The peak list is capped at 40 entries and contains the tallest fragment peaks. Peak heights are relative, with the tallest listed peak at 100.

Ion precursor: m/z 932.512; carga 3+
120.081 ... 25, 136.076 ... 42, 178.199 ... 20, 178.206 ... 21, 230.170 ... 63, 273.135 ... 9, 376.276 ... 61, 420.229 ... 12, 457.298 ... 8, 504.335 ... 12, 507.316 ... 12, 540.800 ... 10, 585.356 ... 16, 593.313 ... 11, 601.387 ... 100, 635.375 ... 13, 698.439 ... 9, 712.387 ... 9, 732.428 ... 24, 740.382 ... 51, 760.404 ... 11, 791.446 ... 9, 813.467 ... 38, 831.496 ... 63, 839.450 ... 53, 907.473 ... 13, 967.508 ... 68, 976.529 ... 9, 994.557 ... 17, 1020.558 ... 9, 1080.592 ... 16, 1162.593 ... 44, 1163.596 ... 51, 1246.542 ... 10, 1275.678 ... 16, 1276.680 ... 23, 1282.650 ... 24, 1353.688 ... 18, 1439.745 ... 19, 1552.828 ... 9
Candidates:
- [+229.1629]-NLQLDYADLYLIHYPVQMK[+229.1629] 99%
PTMs: a TMT 6/10/11-plex tag on the N-terminus and a TMT 6/10/11-plex tag on K19
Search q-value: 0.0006
Protein match: Aldo-keto reductase family 1, member C19 (Akr1c19, G3X9Y6)
Neutral mass: 2794.514 Da
Fragment assignments: [(831.496, "y5"), (230.170, "tag ion"), (376.276, "y1"), (1163.596, "b8 13C"), (1162.593, "b8"), (136.076, "immonium Y"), (813.467, "b5"), (1276.680, "b9 13C"), (994.557, "y6"), (1275.678, "b9"), (585.356, "b3"), (635.375, "y3"), (507.316, "y2"), (698.439, "b4"), (976.529, "b6"), (457.298, "b2")]

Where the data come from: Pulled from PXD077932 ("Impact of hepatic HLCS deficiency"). In terms of species, the sample is from Mus musculus. Experimental condition: run type: fraction series; material: liver; genotype: Hlcs floxed; time: 24 h fasted; tmt mix: eGFP-injected control and iCre-injected Hlcs liver knockout; fraction: 11. Proteins were digested with trypsin. MS2 spectra: HCD, acquired on Orbitrap Fusion Lumos.